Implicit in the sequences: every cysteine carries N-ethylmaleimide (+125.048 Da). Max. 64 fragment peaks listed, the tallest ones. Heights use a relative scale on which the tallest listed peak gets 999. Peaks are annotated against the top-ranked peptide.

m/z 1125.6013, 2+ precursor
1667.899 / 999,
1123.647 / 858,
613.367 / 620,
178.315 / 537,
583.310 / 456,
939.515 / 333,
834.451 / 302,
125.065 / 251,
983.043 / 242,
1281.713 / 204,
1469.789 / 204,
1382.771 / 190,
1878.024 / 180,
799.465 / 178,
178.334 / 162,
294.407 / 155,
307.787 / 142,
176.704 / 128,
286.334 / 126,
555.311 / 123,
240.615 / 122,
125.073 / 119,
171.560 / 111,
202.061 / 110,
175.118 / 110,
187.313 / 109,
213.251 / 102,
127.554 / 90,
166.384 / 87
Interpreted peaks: 175.118 y1 +R | 613.367 y5 | 799.465 y7 +SV | 1123.647 y10 +PNL | 1281.713 y12 +SA | 1382.771 y13 +T | 1469.789 y14 +S | 1667.899 y16 +PT | 834.451 y16 2+ | 1878.024 y18 +PL | 939.515 y18 2+ | 983.043 y19 2+ +S | 583.310 b6 | 555.311 a6
Best candidate: SPTSPLPTSTSAPNLSVPILDR (probable)
PTMs: none; Elemental formula: C98H164N26O34; Monoisotopic mass: 2249.1903 Da; Error: -1.0 ppm; Explained intensity: 68%

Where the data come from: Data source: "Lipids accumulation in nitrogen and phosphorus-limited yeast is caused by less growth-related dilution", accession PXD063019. The study covers Yarrowia lipolytica and Rhodotorula toruloides. Recorded for this sample: strain: IFO0880; material: cells; method: label-free data-dependent acquisition, Orbitrap Fusion Lumos. The protein sample was treated with trypsin for digestion. The experiment used HCD for fragmentation.